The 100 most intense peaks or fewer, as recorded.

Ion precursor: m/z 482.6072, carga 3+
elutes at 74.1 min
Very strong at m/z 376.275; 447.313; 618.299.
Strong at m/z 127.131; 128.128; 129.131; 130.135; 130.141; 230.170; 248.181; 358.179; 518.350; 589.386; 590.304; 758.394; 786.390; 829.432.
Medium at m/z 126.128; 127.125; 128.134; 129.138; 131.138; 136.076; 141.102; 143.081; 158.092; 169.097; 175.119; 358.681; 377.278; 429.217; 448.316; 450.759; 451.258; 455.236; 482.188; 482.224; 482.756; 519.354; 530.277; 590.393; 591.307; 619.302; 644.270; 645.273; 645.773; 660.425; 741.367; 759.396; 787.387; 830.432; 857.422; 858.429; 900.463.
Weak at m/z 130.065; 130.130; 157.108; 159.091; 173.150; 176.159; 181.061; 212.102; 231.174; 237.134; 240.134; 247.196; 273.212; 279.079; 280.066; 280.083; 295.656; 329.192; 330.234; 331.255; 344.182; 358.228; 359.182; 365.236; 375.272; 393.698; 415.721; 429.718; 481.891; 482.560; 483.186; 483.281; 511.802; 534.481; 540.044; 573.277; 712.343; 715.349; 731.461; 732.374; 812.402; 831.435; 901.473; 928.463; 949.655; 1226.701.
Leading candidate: RPGGSYPAAAAAK[TMT6plex] (99%)
Chemical formula: C61[13C]4H105N18[15N]O18
Monoisotopic mass: 1444.7990 Da
Bond coverage: 8 of 12
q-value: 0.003
Source protein: Latent-transforming growth factor beta-binding protein 2 (LTBP2, Q14767)
Neutral mass: 1444.800 Da
Order not fixed by the main ion series: R1-S5
Interpreted peaks: 376.275 y1; 447.313 y2; 518.350 y3; 589.386 y4; 660.425 y5; 731.461 y6; 455.236 b5; 618.299 b6; 715.349 b7; 358.179 b7²⁺; 786.390 b8; 393.698 b8²⁺; 857.422 b9; 429.217 b9²⁺; 928.463 b10; 237.134 b2-NH3; 590.304 a6; 758.394 a8; 829.432 a9; 900.463 a10; 141.102 internal-PA-CO; 143.081 internal-AA; 169.097 internal-PA; 212.102 internal-PGG; 240.134 internal-PAA; 136.076 Y immonium; 230.170 whole tag; 126.128 reporter ion; 127.125 reporter ion; 127.131 reporter ion; 128.128 reporter ion; 128.134 reporter ion; 129.131 reporter ion; 129.138 reporter ion; 130.130 reporter ion; 130.135 reporter ion; 130.141 reporter ion; 131.138 reporter ion; 231.174 whole tag isotope; 358.681 b7²⁺ isotope; 359.182 b7²⁺ 2nd isotope; 377.278 y1 isotope; 429.718 b9²⁺ isotope; 448.316 y2 isotope; 519.354 y3 isotope; 590.393 y4 isotope; 591.307 a6 isotope; 619.302 b6 isotope; 759.396 a8 isotope; 787.387 b8 isotope; 830.432 a9 isotope; 831.435 a9 2nd isotope; 858.429 b9 isotope; 901.473 a10 isotope

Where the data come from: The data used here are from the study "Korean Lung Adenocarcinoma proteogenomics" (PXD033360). The origin of the sample is Homo sapiens. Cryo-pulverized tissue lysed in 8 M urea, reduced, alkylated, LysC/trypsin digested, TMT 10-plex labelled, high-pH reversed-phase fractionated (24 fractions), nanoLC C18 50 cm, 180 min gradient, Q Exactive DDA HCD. Recorded for this sample: material: lung tissue; clinical group: never-smoker lung adenocarcinoma without EGFR or ALK alteration; extract: tryptic peptides, high-pH reversed-phase fraction, global proteome; fraction: 2. Proteins were cut into peptides with trypsin. The instrument in this experiment was Q Exactive; ions were fragmented by HCD.